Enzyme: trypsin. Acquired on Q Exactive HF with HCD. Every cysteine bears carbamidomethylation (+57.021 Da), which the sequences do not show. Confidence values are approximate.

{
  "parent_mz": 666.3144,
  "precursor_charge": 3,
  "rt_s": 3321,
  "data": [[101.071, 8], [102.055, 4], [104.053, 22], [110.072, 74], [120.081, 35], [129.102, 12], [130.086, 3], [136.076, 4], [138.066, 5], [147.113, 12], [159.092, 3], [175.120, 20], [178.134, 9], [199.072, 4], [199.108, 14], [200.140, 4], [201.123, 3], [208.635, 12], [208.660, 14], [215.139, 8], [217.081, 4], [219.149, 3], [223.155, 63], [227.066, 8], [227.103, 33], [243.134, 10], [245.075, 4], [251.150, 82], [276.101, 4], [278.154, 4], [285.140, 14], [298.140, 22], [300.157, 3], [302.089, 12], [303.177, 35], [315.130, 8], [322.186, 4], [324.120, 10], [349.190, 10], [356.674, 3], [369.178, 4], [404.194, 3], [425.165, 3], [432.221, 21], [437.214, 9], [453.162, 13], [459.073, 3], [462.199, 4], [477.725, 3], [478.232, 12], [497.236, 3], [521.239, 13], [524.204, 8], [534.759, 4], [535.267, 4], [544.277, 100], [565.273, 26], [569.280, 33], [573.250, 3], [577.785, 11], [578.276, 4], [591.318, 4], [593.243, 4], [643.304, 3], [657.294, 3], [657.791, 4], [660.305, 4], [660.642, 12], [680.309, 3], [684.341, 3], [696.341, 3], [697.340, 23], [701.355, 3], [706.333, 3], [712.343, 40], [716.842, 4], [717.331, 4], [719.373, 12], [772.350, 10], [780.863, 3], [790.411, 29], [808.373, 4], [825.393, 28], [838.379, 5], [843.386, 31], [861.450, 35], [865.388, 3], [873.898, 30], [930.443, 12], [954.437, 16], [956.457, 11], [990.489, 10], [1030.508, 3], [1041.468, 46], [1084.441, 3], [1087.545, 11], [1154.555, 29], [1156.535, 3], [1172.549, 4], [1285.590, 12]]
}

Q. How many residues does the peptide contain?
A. Number of residues: 16.

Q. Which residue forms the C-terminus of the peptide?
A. That is arginine (R).

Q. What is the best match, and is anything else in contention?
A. HLADQFMLSEQQHEQR
Certainty: confident, 99%

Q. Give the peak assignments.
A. [(101.071, "imm Q"), (102.055, "imm E"), (104.053, "imm M"), (110.072, "imm H"), (120.081, "imm F"), (175.120, "y1"), (199.072, "internal-SE-H2O"), (201.123, "internal-LS"), (217.081, "internal-SE"), (223.155, "a2"), (251.150, "b2"), (285.140, "y4 2+"), (300.157, "internal-LAD"), (303.177, "y2"), (315.130, "internal-ADQ"), (322.186, "b3"), (356.674, "b6 2+"), (404.194, "y6-H2O 2+"), (432.221, "y3"), (437.214, "b4"), (462.199, "internal-ADQF"), (477.725, "y7 2+"), (521.239, "y8 2+"), (565.273, "b5"), (569.280, "y4"), (577.785, "y9 2+"), (643.304, "y10 2+"), (660.305, "precursor-H2O 3+"), (660.642, "precursor-NH3 3+"), (680.309, "y5-NH3"), (697.340, "y5"), (712.343, "b6"), (716.842, "y11 2+"), (772.350, "y12-NH3 2+"), (780.863, "y12 2+"), (808.373, "y6-NH3"), (825.393, "y6"), (838.379, "y13 2+"), (843.386, "b7"), (865.388, "y14-NH3 2+"), (873.898, "y14 2+"), (930.443, "y15 2+"), (954.437, "y7"), (956.457, "b8"), (1041.468, "y8"), (1154.555, "y9"), (1172.549, "b10"), (1285.590, "y10")]
Probably mixed in: EDPEAAQIEAMK/2 at m/z 666.31, with y1 147.113, b2 245.075, y2 278.154, y3 349.190, y4 478.232, y5 591.318, y6 719.373, y7 790.411, y8 861.450, y9 990.489, y10 1087.545